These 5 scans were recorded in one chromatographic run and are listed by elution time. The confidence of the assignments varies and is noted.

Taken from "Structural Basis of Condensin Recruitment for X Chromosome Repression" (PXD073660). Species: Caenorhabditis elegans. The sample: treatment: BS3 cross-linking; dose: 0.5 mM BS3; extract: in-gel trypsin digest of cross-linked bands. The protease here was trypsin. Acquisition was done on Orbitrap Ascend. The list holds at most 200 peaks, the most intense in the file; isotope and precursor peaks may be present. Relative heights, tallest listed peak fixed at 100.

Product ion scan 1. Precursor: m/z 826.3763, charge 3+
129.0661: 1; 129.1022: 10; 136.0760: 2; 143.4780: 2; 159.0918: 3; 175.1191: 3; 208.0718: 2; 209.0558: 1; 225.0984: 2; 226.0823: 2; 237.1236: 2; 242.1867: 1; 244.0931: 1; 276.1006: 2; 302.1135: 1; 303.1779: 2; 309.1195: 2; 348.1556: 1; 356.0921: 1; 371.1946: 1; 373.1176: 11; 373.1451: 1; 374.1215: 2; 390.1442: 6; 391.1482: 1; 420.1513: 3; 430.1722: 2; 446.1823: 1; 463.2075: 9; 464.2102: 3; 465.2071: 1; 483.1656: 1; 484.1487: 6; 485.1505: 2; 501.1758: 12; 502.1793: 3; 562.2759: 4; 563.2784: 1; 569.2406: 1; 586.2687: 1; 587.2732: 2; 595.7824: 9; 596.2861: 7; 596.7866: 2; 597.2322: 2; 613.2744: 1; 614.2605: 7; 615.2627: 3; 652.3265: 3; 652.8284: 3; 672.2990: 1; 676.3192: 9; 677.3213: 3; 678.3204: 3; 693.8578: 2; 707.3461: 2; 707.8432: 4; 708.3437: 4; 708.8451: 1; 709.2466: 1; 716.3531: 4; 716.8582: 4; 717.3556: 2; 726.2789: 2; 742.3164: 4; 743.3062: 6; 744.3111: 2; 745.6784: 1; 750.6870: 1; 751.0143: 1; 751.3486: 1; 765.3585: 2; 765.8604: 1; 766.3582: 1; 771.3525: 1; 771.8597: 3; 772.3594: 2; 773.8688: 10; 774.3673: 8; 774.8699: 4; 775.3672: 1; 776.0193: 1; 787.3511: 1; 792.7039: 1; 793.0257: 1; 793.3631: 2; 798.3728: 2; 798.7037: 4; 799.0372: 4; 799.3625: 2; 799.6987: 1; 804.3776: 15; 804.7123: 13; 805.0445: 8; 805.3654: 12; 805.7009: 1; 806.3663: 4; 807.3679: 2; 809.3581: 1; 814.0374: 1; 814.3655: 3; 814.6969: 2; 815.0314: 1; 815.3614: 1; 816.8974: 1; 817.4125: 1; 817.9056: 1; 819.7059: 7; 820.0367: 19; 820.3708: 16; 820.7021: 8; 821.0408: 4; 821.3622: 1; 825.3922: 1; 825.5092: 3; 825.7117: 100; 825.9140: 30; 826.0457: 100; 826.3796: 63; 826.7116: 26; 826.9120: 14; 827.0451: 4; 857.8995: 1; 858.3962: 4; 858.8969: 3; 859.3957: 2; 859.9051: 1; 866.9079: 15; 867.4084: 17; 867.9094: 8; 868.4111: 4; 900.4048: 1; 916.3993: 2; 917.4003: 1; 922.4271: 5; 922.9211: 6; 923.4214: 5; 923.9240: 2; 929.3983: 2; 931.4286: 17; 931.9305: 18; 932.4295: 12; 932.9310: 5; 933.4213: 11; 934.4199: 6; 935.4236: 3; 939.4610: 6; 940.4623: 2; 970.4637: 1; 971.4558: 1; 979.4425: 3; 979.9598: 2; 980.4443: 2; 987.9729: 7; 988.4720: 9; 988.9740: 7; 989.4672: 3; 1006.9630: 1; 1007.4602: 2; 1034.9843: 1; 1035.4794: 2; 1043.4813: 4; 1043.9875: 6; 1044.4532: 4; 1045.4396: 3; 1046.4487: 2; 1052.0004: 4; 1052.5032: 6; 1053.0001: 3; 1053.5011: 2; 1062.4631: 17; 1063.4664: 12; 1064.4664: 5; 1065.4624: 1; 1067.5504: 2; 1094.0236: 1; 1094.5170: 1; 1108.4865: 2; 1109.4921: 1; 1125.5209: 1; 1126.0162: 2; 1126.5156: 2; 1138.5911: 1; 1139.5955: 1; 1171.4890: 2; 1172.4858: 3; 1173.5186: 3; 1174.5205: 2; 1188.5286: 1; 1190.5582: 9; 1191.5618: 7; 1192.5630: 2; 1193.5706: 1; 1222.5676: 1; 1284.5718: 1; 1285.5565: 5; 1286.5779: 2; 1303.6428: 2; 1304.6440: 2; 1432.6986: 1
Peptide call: Q[+0.9840]NMQLEWDQLKEQENVC[+57.0215]QR
Estimated probability: 50%
Lower-ranked matches: QN[+0.9840]MQLEWDQLKEQENVC[+57.0215]QR 35%; QNMQ[+0.9840]LEWDQLKEQENVC[+57.0215]QR 5%
Localization is not certain.
Assignments (best match): 159.09 W immonium, 175.12 y1, 226.08 b2-H2O, 242.19 internal-LK, 244.09 b2, 302.11 internal-WD, 303.18 y2, 371.19 internal-QLE, 430.17 internal-WDQ, 446.18 y3-NH3, 463.21 y3, 464.21 y3+i, 562.28 y4, 563.28 y4+i, 587.27 y9-NH3^2, 595.78 y9^2, 596.29 y9^2+i, 596.79 y9^2+2i, 652.33 y10^2, 652.83 y10^2+i, 676.32 y5, 677.32 y5+i, 678.32 y5+2i, 707.35 y11-H2O^2, 707.84 y11-NH3^2, 708.34 y11-NH3^2+i, 708.85 y11-NH3^2+2i, 716.35 y11^2, 716.86 y11^2+i, 717.36 y11^2+2i, 765.36 y12-NH3^2, 765.86 y12-NH3^2+i, 766.36 y12-NH3^2+2i, 773.87 y12^2, 774.37 y12^2+i, 774.87 y12^2+2i, 775.37 y12^2+3i, 787.35 y6-H2O, 805.37 y6, 806.37 y6+i, 807.37 y6+2i, 826.38 precursor^3, 826.71 precursor^3+i, 827.05 precursor^3+2i, 857.90 y13-H2O^2, 858.40 y13-NH3^2, 858.90 y13-NH3^2+i, 859.40 y13-NH3^2+2i, 859.91 y13-NH3^2+3i, 866.91 y13^2, 867.41 y13^2+i, 867.91 y13^2+2i, 868.41 y13^2+3i, 916.40 y7-NH3, 917.40 y7-NH3+i, 922.43 y14-H2O^2, 922.92 y14-NH3^2, 923.42 y14-NH3^2+i, 923.92 y14-NH3^2+2i, 931.43 y14^2, 931.93 y14^2+i, 932.43 y14^2+2i, 932.93 y14^2+3i, 933.42 y7, 934.42 y7+i, 935.42 y7+2i, 987.97 y15^2, 988.47 y15^2+i, 988.97 y15^2+2i, 989.47 y15^2+3i, 1043.48 y16-NH3^2, 1043.99 y16-NH3^2+i, 1044.45 y8-H2O, 1045.44 y8-NH3, 1046.45 y8-NH3+i, 1052.00 y16^2, 1052.50 y16^2+i, 1053.00 y16^2+2i, 1053.50 y16^2+3i, 1062.46 y8, 1063.47 y8+i, 1064.47 y8+2i, 1065.46 y8+3i, 1190.56 y9, 1191.56 y9+i, 1192.56 y9+2i, 1193.57 y9+3i, 1303.64 y10, 1304.64 y10+i

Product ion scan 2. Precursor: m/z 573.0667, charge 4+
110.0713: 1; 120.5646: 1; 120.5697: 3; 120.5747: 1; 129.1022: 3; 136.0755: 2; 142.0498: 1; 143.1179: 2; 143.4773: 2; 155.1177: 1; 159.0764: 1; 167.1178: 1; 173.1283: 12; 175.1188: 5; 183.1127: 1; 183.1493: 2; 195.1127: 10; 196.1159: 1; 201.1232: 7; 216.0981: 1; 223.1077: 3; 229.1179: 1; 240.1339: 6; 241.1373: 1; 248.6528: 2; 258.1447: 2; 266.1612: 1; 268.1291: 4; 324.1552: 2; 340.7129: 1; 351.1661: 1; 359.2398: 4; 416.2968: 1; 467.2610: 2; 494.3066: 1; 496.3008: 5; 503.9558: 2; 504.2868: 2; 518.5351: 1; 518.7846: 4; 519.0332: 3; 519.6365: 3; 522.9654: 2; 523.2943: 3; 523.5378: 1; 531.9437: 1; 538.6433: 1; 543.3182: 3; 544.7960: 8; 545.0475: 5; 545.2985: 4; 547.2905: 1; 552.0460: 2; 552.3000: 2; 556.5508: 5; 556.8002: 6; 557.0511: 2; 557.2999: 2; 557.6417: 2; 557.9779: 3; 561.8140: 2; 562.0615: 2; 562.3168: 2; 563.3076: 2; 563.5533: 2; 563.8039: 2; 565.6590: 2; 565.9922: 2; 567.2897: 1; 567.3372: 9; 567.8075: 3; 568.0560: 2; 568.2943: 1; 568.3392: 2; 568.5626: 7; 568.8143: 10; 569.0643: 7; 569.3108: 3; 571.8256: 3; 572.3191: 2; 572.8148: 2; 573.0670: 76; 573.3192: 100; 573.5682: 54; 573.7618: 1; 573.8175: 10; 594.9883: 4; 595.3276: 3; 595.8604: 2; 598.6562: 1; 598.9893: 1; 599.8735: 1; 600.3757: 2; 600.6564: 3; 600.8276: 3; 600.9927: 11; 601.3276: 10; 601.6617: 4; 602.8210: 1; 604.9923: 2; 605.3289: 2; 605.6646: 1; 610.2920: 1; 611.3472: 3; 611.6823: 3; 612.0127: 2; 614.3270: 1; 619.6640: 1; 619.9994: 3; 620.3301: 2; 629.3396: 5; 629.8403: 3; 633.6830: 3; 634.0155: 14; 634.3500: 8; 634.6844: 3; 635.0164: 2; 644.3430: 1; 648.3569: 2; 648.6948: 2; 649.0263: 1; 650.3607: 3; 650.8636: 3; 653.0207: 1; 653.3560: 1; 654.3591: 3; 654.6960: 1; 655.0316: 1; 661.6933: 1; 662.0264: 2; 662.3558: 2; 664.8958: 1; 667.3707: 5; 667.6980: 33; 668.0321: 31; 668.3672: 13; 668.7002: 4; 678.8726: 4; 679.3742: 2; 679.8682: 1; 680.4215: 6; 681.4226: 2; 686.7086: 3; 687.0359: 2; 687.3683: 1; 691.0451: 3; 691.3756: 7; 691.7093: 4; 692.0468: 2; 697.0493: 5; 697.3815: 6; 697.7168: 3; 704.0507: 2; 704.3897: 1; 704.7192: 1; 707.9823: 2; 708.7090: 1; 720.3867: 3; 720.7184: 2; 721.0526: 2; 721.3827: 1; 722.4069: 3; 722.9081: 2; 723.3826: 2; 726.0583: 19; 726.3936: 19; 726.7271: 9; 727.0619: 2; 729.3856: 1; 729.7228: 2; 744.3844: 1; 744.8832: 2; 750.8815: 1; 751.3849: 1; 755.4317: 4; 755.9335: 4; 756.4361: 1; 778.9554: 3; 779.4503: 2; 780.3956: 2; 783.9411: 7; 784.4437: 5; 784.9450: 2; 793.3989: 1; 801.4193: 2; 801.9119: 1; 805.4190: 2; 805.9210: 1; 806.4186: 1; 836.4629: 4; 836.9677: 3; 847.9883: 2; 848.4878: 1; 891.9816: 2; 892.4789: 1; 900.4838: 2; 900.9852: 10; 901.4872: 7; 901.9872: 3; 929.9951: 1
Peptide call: LSQEHKPLVD[+57.0215]YNKLAHALR
Estimated probability: 45%
Lower-ranked matches: LSQEHKPLVDYNK[+57.0215]LAHALR 15%; LSQEHK[+57.0215]PLVDYNKLAHALR 10%
Localization is not certain.
Assignments (best match): 110.07 H immonium, 136.08 Y immonium, 173.13 a2, 175.12 y1, 183.11 b2-H2O, 201.12 b2, 248.65 y4^2, 340.71 y6^2, 359.24 y3, 467.26 b8^2, 496.30 y4, 522.97 y13^3, 543.32 y9^2, 544.80 y18^4, 545.05 y18^4+i, 545.30 y18^4+2i, 565.66 y14^3, 565.99 y14^3+i, 567.34 y5, 568.56 precursor-H2O^4, 568.81 precursor-NH3^4, 569.06 precursor-NH3^4+i, 569.31 precursor-NH3^4+2i, 573.07 precursor^4, 573.32 precursor^4+i, 573.57 precursor^4+2i, 573.82 precursor^4+3i, 598.66 b15^3, 598.99 b15^3+i, 602.82 b10^2, 611.35 y15^3, 611.68 y15^3+i, 612.01 y15^3+2i, 629.34 y10^2, 629.84 y10^2+i, 644.34 b16^3, 654.36 y16^3, 654.70 y16^3+i, 655.03 y16^3+2i, 678.87 y11^2, 679.37 y11^2+i, 680.42 y6, 681.42 y6+i, 697.05 y17^3, 697.38 y17^3+i, 697.72 y17^3+2i, 723.38 b6, 726.06 y18^3, 726.39 y18^3+i, 726.73 y18^3+2i, 727.06 y18^3+3i, 783.94 y13^2, 784.44 y13^2+i, 784.95 y13^2+2i, 805.42 b13^2, 805.92 b13^2+i, 806.42 b13^2+2i, 847.99 y14^2, 848.49 y14^2+i

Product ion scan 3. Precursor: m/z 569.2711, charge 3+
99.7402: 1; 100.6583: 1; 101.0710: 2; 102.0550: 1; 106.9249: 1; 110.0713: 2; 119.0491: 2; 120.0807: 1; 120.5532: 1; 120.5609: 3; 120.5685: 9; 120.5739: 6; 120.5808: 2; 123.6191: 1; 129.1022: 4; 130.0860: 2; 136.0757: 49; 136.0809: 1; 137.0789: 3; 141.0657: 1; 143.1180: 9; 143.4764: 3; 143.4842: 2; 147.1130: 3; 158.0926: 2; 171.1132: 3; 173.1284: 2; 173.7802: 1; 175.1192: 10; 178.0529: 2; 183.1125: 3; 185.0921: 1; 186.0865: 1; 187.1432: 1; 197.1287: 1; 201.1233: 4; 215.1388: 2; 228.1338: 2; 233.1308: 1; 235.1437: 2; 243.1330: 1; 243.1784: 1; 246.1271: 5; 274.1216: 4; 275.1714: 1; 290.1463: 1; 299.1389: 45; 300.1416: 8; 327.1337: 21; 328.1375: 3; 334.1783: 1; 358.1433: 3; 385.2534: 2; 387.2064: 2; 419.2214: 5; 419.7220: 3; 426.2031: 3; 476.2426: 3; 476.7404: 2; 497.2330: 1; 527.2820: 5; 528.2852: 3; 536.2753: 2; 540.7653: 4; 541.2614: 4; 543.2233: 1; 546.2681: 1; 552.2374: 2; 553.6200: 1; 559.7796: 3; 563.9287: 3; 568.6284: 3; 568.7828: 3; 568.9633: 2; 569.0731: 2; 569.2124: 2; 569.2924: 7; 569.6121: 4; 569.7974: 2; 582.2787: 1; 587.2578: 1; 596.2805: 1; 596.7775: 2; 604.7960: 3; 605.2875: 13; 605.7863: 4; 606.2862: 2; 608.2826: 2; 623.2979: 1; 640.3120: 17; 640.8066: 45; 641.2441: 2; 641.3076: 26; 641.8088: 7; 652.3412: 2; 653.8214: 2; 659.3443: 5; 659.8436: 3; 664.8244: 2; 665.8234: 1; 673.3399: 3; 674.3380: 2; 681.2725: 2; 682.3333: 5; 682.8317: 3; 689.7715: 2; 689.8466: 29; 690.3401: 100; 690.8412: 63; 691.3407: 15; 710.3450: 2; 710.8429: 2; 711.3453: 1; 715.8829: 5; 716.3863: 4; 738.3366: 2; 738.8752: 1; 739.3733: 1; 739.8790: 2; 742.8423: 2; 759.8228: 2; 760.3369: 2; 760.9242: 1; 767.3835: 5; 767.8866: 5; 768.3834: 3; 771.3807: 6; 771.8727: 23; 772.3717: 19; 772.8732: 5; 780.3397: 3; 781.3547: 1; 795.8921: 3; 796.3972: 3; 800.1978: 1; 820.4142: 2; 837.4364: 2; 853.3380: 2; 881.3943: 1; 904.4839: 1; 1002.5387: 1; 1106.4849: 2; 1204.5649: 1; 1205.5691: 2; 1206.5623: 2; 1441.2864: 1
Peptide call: YYVAQ[+0.9840]ENFPFRDR
Estimated probability: 85%
Lower-ranked matches: YYVAQEN[+0.9840]FPFRDR 10%
Localization is not certain.
Assignments (best match): 102.06 E immonium, 120.08 F immonium, 136.08 Y immonium, 137.08 Y immonium+i, 143.12 internal-VA-CO, 158.09 y1-NH3, 171.11 internal-VA, 175.12 y1, 290.15 y2, 299.14 a2, 300.14 a2+i, 327.13 b2, 328.14 b2+i, 334.18 internal-YVA, 419.22 y6^2, 419.72 y6^2+i, 426.20 b3, 476.24 y7^2, 476.74 y7^2+i, 540.77 y8^2, 596.28 y9-H2O^2, 596.78 y9-NH3^2, 605.29 y9^2, 605.79 y9^2+i, 606.29 y9^2+2i, 640.81 y10^2, 641.31 y10^2+i, 641.81 y10^2+2i, 673.34 y5-NH3, 674.34 y5-NH3+i, 690.34 y11^2, 690.84 y11^2+i, 691.34 y11^2+2i, 771.87 y12^2, 772.37 y12^2+i, 772.87 y12^2+2i, 820.41 y6-NH3, 837.44 y6

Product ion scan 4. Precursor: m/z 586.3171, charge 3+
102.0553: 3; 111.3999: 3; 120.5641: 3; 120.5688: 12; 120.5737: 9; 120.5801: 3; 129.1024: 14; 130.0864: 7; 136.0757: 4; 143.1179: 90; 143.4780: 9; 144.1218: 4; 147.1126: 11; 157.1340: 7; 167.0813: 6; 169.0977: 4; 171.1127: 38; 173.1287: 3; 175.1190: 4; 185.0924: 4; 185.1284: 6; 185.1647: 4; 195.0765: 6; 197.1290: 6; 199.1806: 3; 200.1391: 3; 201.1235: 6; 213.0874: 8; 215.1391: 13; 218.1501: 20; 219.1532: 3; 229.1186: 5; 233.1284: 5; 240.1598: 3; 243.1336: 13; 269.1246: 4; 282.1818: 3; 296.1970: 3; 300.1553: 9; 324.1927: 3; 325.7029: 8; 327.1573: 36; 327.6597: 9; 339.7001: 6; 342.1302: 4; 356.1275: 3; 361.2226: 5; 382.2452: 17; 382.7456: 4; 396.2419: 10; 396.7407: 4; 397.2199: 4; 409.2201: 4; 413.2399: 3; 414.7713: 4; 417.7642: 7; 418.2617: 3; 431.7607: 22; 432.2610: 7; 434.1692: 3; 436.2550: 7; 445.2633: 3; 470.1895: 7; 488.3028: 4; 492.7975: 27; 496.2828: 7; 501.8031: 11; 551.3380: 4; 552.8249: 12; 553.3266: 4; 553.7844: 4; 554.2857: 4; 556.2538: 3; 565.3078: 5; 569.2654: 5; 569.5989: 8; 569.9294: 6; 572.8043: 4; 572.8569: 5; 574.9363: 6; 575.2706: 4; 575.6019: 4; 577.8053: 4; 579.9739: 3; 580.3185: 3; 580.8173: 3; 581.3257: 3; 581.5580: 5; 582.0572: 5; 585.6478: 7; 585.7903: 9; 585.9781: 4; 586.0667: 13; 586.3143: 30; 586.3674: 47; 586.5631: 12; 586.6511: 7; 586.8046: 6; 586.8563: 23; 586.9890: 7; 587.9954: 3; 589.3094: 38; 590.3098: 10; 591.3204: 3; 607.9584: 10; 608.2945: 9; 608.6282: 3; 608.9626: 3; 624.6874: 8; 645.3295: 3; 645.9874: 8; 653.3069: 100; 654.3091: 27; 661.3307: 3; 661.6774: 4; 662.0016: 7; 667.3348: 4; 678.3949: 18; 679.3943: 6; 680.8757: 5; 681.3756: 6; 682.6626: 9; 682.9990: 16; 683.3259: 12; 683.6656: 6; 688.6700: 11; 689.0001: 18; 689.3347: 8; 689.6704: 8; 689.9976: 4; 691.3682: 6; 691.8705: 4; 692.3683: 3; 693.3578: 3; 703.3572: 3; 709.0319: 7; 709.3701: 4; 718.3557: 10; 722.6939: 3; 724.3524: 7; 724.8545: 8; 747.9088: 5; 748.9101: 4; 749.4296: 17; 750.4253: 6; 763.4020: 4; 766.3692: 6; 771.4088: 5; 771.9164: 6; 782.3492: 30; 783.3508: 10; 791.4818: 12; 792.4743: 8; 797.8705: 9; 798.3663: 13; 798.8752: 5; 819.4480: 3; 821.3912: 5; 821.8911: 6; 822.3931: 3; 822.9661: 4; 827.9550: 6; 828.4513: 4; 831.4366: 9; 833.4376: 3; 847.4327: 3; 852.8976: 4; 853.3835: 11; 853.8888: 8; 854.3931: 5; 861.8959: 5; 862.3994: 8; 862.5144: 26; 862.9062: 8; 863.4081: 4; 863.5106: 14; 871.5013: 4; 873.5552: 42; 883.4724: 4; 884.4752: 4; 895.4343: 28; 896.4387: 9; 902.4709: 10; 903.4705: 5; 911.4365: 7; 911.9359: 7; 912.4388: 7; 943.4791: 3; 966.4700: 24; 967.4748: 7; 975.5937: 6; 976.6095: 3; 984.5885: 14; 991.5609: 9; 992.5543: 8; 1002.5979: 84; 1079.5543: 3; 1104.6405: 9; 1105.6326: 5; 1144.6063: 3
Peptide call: PGNKPALIALEPM[+15.9949]YAR
Estimated probability: 99%
Lower-ranked matches: none found
Assignments: 102.06 E immonium, 136.08 Y immonium, 175.12 y1, 269.12 b3, 282.18 internal-PAL, 327.16 y5^2, 327.66 y5^2+i, 339.70 b7^2, 396.24 b8^2, 396.74 b8^2+i, 397.22 b4, 409.22 y3, 431.76 b9^2, 432.26 b9^2+i, 488.30 b10^2, 552.82 b11^2, 553.33 b11^2+i, 556.25 y4, 565.31 b6, 580.32 precursor-H2O^3, 586.31 precursor^3, 586.65 precursor^3+i, 586.99 precursor^3+2i, 589.31 y5-CH4SO, 590.31 y5-CH4SO+i, 653.31 y5, 654.31 y5+i, 678.39 b7, 679.39 b7+i, 718.36 y6-CH4SO, 782.35 y6, 783.35 y6+i, 791.48 b8, 831.44 y7-CH4SO, 862.51 b9, 863.51 b9+i, 895.43 y7, 896.44 y7+i, 902.47 y8-CH4SO, 903.47 y8-CH4SO+i, 966.47 y8, 967.47 y8+i, 975.59 b10, 1079.55 y9, 1104.64 b11

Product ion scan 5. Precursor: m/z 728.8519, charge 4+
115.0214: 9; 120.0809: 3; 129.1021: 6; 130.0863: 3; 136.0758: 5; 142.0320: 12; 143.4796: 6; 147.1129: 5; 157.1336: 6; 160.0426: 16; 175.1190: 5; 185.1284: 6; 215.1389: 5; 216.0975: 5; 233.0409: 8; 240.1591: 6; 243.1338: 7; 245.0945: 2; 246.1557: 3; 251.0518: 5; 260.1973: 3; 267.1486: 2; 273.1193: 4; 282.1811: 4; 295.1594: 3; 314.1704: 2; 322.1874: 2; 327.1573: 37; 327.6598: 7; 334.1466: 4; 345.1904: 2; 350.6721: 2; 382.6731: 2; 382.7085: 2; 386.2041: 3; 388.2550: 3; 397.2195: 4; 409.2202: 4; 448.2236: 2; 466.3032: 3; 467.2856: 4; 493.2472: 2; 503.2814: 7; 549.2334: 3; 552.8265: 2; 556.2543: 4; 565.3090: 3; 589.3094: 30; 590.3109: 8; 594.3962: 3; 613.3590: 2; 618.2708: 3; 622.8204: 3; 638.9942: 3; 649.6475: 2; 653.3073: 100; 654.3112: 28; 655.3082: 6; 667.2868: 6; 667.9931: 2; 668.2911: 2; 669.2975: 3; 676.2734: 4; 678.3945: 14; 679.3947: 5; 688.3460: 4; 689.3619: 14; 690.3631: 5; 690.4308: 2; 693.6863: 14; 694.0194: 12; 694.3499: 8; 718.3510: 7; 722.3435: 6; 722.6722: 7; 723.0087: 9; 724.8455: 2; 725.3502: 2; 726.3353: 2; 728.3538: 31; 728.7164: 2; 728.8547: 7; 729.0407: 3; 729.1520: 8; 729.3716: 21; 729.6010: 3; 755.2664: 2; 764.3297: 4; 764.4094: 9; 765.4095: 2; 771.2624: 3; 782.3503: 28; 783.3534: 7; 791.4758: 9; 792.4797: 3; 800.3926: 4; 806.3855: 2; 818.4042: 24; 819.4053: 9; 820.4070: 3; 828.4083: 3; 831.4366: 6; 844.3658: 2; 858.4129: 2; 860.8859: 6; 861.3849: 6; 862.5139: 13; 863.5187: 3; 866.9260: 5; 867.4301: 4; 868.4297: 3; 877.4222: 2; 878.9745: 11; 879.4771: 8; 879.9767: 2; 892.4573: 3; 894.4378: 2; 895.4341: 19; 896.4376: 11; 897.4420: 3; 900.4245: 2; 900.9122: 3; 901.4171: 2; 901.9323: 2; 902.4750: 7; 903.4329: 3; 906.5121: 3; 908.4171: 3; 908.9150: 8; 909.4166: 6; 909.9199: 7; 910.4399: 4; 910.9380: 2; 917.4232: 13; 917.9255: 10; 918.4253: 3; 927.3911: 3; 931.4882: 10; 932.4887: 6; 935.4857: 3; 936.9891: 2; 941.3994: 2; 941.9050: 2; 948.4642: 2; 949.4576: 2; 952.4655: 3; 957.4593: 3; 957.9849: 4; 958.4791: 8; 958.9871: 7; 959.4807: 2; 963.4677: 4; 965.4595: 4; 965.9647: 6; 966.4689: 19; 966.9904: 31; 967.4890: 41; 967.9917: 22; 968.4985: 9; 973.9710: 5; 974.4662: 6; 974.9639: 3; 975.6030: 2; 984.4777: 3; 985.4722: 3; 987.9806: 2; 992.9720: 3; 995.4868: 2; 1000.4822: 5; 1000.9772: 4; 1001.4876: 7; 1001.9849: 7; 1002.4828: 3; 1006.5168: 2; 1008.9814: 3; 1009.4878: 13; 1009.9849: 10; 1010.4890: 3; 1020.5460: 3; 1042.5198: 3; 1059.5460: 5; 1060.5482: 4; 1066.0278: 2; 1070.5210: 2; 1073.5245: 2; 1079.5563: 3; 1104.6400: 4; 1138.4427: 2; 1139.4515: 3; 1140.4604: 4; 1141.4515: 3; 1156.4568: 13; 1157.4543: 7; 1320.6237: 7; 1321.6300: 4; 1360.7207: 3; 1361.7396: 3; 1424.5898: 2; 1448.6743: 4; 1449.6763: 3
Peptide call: TNGIM[+31.9898]TGGYNDPGNKPALIALEPM[+15.9949]YAR
Estimated probability: 90%
Lower-ranked matches: none found
Assignments: 136.08 Y immonium, 157.13 internal-AL-CO, 175.12 y1, 185.13 internal-AL, 215.14 internal-LE-CO, 216.10 b2, 243.13 internal-LE, 245.09 internal-PM[+15.9949], 246.16 y2, 273.12 b3, 282.18 internal-PAL, 295.16 y5-CH4SO^2, 314.17 internal-ALE, 327.16 y5^2, 327.66 y5^2+i, 382.67 y6-H2O^2, 386.20 b4, 397.22 internal-PGNK, 409.22 y3, 448.22 y7^2, 466.30 internal-PALIA, 549.23 b5, 556.25 y4, 565.31 internal-PGNKPA, 589.31 y5-CH4SO, 590.31 y5-CH4SO+i, 653.31 y5, 654.31 y5+i, 718.35 y6-CH4SO, 728.85 precursor^4, 764.33 b8, 782.35 y6, 783.35 y6+i, 831.44 y7-CH4SO, 860.89 b17^2, 861.38 b17^2+i, 877.42 y7-H2O, 878.97 y16^2, 879.48 y16^2+i, 879.98 y16^2+2i, 895.43 y7, 896.44 y7+i, 897.44 y7+2i, 902.48 y8-CH4SO, 908.42 b18-H2O^2, 908.92 b18-NH3^2, 909.42 b18-NH3^2+i, 909.92 b18-NH3^2+2i, 917.42 b18^2, 917.93 b18^2+i, 918.43 b18^2+2i, 927.39 b9, 948.46 y8-H2O, 965.46 b19-NH3^2, 965.96 b19-NH3^2+i, 966.47 y8, 973.97 b19^2, 974.47 b19^2+i, 974.96 b19^2+2i, 1000.48 b20-H2O^2, 1000.98 b20-H2O^2+i, 1001.49 b20-H2O^2+2i, 1001.98 b20-H2O^2+3i, 1009.49 b20^2, 1009.98 b20^2+i, 1010.49 b20^2+2i, 1066.03 b21^2, 1079.56 y9, 1138.44 b11-H2O, 1156.46 b11, 1157.45 b11+i, 1360.72 y12